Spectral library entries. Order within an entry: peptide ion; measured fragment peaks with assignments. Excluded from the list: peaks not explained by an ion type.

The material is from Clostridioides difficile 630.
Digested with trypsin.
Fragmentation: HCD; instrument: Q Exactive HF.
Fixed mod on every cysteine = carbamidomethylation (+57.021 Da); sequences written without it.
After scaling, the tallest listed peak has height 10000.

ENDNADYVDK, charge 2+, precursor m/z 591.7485
```text
102.056 [1746] = a1,
129.103 [5674] = y1-H2O,
130.086 [3262] = y1-NH3,
136.076 [6680] = Imm-Y,
147.113 [6021] = y1,
226.082 [5000] = b2-H2O,
227.067 [476] = b2-NH3,
230.076 [1666] = internal ND,
244.131 [1326] = y2-H2O,
251.103 [859] = internal DY-CO,
262.140 [10000] = y2,
279.098 [1318] = internal DY,
301.114 [506] = internal DNA,
341.111 [1519] = b3-H2O,
350.136 [1223] = internal ADY,
361.208 [4226] = y3,
378.167 [983] = internal DYV,
416.142 [475] = internal DNAD,
455.153 [563] = b4-H2O,
524.272 [5493] = y4,
526.193 [1940] = b5-H2O,
639.301 [4126] = y5,
710.335 [4106] = y6,
807.349 [784] = y7-NH3,
824.381 [2286] = y7,
922.384 [888] = y8-NH3,
939.407 [2263] = y8
```
Estimated probability: 0.99